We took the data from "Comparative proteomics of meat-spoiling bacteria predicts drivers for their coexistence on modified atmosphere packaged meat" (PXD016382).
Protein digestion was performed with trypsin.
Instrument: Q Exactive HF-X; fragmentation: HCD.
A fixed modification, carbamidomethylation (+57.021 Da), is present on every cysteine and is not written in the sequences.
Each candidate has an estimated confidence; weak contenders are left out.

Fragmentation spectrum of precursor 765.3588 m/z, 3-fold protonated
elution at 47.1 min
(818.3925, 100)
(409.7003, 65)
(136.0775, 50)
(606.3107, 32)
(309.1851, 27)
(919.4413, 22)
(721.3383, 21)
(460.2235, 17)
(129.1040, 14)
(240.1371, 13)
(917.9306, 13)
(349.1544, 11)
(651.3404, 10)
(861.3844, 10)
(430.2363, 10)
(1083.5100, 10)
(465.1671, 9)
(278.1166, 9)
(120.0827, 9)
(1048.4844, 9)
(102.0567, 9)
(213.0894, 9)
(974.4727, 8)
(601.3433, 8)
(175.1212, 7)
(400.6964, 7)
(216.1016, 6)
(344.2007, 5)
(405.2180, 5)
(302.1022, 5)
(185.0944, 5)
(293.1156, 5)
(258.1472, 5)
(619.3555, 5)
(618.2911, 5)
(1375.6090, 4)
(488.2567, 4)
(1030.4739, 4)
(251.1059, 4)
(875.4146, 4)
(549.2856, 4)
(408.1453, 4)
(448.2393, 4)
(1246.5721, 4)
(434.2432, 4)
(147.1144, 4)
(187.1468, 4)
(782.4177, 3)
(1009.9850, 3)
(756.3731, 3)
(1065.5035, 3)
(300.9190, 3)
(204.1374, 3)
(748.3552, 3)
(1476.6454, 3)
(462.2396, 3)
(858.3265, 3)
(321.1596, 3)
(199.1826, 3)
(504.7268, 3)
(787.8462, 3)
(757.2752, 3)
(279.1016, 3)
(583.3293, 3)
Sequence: EKFTIYGEDYETPDGTCIR
Confidence: 0.99
Not ruled out: -
Chemical formula: C100H148N24O36S
Calculated monoisotopic mass: 2293.0209 Da
Share of listed intensity explained: 71%
Cleavages seen: 13 of 18
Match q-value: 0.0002
From protein: UDP-glucose 4-epimerase (galE, A0AAW9JYU7)
Position in protein: 203-221
Measured neutral mass: 2293.055 Da
Residues whose order the peaks leave open: E1-K2, T4-I5, G7-D9, C17-I18
Annotation:
102.0567,a1
120.0827,F immonium
136.0775,Y immonium
175.1212,y1
185.0944,int PD-CO
213.0894,int PD
240.1371,b2-H2O
251.1059,int DY-CO
258.1472,b2
279.1016,int DY
293.1156,int YE
302.1022,int GED
400.6964,y7-H2O++
405.2180,b3
408.1453,int EDY
409.7003,y7++
448.2393,y3
460.2235,y8++
465.1671,int YGED
488.2567,b4-H2O
549.2856,y4
601.3433,b5-H2O
606.3107,y5
619.3555,b5
721.3383,y6
782.4177,b6
818.3925,y7
919.4413,y8
1030.4739,y9-H2O
1048.4844,y9
1065.5035,b9-H2O
1083.5100,b9
1246.5721,b10
1375.6090,b11